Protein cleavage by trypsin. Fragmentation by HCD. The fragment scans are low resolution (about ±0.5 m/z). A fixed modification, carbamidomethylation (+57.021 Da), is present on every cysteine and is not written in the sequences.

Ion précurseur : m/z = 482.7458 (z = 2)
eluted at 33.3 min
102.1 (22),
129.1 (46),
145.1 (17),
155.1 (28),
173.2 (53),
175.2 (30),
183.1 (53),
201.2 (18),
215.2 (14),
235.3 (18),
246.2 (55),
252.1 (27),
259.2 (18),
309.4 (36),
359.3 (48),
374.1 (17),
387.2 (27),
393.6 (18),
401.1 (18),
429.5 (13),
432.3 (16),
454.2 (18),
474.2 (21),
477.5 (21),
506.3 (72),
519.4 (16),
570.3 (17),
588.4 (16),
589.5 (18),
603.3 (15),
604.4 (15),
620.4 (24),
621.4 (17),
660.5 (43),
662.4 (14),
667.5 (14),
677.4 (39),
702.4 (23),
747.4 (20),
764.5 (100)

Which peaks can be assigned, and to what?
y1 +R (175.2), y2 +A (246.2), y3 +I (359.3), y4 +F (506.3), y5 +N (620.4), y6 +G (677.4), y7 +S (764.5), b2 +EA (201.2), y5-NH3 (603.3), y7-NH3 (747.4), b2-H2O (183.1), b6-H2O (588.4), b7-NH3 (702.4), a1 (102.1), a2 (173.2)

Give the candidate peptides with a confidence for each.
EASGNFIAR - 0.99

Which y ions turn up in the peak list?
y1, y2, y3, y4, y5, y6 and y7.